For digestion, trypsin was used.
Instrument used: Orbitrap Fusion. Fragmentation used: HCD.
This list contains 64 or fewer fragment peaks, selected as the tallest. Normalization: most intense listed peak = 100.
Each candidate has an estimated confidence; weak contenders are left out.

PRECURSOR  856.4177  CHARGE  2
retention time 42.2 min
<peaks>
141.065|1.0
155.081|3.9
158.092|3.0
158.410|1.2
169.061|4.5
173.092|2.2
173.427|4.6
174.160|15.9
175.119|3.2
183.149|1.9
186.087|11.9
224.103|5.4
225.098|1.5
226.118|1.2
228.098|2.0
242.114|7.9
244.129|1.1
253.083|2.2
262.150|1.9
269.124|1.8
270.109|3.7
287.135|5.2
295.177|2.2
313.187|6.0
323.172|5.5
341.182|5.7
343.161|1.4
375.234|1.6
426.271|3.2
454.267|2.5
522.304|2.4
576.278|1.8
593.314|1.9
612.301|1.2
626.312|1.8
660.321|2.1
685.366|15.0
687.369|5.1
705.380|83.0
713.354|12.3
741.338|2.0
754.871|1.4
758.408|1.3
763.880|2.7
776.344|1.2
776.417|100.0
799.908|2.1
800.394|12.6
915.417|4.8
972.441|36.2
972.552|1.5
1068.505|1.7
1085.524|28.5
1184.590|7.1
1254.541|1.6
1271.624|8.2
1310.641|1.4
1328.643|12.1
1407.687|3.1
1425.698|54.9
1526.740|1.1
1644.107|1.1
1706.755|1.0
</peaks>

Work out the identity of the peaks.
175.119 is y1, 262.150 is y2, 375.234 is y3, 522.304 is y4, 685.366 is y5, 800.394 is y6, 915.417 is y7, 972.441 is y8, 1085.524 is y9, 1184.590 is y10, 1271.624 is y11, 1328.643 is y12, 1425.698 is y13, 713.354 is y13^2+, 1526.740 is y14, 763.880 is y14^2+, 186.087 is b2, 287.135 is b3, 1068.505 is y9-17, 1310.641 is y12-18, 1407.687 is y13-18, 754.871 is y14-18^2+, 169.061 is b2-17, 269.124 is b3-18, 270.109 is b3-17, 158.092 is a2, 155.081 is PG internal, 173.092 is AT internal, 224.103 is PGS-18 internal, 226.118 is GSV-18 internal, 242.114 is PGS internal, 244.129 is GSV internal, 341.182 is PGSV internal, 343.161 is TPGS internal, 454.267 is PGSVL internal

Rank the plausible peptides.
NATPGSVLGDDYFLSR
Confidence: high, 99%

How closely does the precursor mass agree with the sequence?
The expected m/z is 856.4179, making the error -0.3 ppm.